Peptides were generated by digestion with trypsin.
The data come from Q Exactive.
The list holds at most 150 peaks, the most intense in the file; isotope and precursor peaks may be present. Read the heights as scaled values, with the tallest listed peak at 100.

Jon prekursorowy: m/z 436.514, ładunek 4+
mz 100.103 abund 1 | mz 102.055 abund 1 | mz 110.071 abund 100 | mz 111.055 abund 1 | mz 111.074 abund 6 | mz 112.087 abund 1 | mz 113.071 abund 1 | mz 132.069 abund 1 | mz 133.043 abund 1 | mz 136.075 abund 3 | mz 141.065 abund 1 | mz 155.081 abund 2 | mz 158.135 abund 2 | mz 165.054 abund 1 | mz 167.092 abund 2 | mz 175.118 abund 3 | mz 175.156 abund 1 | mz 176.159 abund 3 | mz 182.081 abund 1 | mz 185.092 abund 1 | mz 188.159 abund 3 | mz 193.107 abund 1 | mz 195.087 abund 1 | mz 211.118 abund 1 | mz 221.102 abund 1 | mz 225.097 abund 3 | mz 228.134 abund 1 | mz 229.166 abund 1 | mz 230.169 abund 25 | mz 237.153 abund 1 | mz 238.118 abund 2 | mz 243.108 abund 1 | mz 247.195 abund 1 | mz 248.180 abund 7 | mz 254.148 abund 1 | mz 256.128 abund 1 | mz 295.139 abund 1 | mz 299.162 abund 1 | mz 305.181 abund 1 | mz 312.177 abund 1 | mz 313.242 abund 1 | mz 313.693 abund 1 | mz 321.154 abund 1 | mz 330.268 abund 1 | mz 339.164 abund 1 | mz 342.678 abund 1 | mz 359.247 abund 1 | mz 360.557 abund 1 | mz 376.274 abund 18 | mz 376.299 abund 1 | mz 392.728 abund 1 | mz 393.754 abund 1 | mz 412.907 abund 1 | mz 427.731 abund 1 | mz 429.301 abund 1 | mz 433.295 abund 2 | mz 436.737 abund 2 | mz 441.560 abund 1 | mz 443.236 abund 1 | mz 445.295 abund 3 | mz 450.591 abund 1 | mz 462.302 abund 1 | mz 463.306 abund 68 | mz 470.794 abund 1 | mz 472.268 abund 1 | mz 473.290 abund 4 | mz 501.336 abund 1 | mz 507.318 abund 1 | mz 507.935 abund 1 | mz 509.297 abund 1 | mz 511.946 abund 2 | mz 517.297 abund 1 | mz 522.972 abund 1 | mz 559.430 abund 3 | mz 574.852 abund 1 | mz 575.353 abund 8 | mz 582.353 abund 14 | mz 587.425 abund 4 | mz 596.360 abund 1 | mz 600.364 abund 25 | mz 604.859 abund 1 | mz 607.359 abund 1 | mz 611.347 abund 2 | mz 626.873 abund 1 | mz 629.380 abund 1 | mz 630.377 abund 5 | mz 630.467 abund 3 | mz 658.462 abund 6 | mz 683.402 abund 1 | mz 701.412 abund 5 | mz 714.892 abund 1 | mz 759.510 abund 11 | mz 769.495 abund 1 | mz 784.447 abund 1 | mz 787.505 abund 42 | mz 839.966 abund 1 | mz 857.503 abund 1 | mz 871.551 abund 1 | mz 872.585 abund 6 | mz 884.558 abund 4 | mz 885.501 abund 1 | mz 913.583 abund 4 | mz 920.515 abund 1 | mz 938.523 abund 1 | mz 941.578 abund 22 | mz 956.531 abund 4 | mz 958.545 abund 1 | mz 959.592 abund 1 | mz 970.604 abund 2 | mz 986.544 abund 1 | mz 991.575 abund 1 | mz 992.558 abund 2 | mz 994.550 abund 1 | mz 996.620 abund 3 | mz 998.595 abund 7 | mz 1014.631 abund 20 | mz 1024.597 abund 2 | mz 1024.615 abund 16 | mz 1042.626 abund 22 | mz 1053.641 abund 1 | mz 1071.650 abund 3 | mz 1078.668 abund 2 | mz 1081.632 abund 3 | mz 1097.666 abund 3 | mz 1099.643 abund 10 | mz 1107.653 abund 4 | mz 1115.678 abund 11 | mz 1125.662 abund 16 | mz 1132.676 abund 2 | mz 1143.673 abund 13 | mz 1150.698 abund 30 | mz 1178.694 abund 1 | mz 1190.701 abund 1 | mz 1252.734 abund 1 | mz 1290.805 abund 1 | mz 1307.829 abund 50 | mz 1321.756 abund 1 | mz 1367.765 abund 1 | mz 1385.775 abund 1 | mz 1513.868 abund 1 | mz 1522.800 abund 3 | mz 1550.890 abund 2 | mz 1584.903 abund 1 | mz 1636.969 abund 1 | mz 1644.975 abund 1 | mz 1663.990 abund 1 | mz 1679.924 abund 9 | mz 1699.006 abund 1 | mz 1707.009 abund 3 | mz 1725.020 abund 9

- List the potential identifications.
  1. [TMT6plex]-K[TMT6plex]AEPGTTHSK[TMT6plex], 99%

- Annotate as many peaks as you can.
  110.071 -> immonium H | 463.306 -> y2 | 787.505 -> b3 | 600.364 -> y3 | 230.169 -> intact tag | 1042.626 -> b6 | 941.578 -> b5 | 1014.631 -> a6 | 376.274 -> y1 | 1024.615 -> b6-H2O | 1125.662 -> b7-H2O | 582.353 -> y3-H2O | 1143.673 -> b7 | 1115.678 -> a7 | 759.510 -> a3 | 658.462 -> b2 | 111.074 -> immonium H isotope | 701.412 -> y4 | 587.425 -> b1 | 956.531 -> y7 | 884.558 -> b4 | 913.583 -> a5 | 559.430 -> a1 | 445.295 -> y2-H2O | 225.097 -> internal HS | 630.467 -> a2 | 238.118 -> internal PGT-H2O | 155.081 -> internal PG | 938.523 -> y7-H2O | 1367.765 -> b9 | 256.128 -> internal PGT | 102.055 -> immonium E | 392.728 -> y5-H2O 2+ | 769.495 -> b3-H2O | 784.447 -> y5-H2O | 359.247 -> y1-NH3 | 683.402 -> y4-H2O

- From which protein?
  Chaperone protein DnaJ (NEMVEDRAFT_v1g120890, A7SJW2), residues 164 to 173.

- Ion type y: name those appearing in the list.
  y1, y2, y3, y4 and y7.